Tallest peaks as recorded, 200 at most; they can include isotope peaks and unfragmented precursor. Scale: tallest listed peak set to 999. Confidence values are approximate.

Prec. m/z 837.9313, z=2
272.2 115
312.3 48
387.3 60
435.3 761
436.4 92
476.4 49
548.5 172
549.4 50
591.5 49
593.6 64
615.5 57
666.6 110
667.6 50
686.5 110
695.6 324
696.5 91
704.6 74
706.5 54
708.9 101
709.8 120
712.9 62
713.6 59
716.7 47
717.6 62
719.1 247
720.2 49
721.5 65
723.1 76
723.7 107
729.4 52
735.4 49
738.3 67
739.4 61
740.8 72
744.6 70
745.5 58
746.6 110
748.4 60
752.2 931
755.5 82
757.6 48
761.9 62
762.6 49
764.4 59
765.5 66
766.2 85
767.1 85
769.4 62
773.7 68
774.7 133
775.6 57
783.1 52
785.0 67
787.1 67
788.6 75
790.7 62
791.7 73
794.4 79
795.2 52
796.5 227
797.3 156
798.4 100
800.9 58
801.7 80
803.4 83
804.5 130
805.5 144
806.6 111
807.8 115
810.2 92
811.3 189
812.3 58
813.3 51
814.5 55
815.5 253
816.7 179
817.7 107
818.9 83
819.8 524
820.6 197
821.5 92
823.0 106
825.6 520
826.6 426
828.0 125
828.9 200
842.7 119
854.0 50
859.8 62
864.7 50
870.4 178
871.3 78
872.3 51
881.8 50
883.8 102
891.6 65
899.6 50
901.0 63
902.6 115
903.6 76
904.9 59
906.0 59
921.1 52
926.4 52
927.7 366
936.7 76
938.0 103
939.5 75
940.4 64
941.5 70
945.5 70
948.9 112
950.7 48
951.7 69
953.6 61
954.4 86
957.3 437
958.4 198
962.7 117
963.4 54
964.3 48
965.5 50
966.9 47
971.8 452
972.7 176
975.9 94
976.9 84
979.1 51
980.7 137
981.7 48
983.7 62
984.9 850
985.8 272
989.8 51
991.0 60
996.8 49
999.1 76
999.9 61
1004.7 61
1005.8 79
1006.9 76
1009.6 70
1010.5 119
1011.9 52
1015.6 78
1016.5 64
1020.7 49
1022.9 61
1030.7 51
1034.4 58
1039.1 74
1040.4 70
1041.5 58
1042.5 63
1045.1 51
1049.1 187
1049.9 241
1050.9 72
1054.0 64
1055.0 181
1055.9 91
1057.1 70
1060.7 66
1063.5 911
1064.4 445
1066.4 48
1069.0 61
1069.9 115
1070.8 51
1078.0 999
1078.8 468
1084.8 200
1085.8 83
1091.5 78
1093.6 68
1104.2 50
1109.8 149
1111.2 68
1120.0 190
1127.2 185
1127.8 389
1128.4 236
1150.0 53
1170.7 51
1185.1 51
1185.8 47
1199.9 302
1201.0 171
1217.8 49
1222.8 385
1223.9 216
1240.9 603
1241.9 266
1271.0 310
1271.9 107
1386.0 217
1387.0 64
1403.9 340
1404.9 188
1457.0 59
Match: FASVADLEFFLYPR - confident
Modifications: none
Monoisotopic mass: 1673.8453 Da
Mass error: +1.6 ppm
Intensity explained: 28%
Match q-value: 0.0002
Observed mass: 1673.848 Da
Order taken from the database: F1-A2, S3-V4, P13-R14
Fragment ions: {"435.3": "y3", "548.5": "y4", "695.6": "y5", "842.7": "y6", "971.8": "y7", "1084.8": "y8", "1199.9": "y9", "1271.0": "y10", "1457.0": "y12", "476.4": "b5", "591.5": "b6", "704.6": "b7", "980.7": "b9", "1127.8": "b10", "1240.9": "b11", "1403.9": "b12", "825.6": "y6-17", "387.3": "b4-18", "686.5": "b7-18", "815.5": "b8-18", "962.7": "b9-18", "1109.8": "b10-18", "1222.8": "b11-18", "1386.0": "b12-18", "436.4": "y3+i", "549.4": "y4+i", "696.5": "y5+i", "972.7": "y7+i", "981.7": "b9+i", "1085.8": "y8+i", "1201.0": "y9+i", "1223.9": "b11-18+i", "1241.9": "b11+i", "1271.9": "y10+i", "1387.0": "b12-18+i", "1404.9": "b12+i"}

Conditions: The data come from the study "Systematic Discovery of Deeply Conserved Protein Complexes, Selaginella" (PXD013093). This sample is of Selaginella moellendorffii origin. Conditions of this sample: run type: fraction series; material: green tissue; extract: native protein extract, size exclusion chromatography; fraction: SEC fraction 23. Digest: trypsin. Spectra were acquired on Orbitrap Fusion Lumos. Fragment m/z values are accurate only to about 0.5.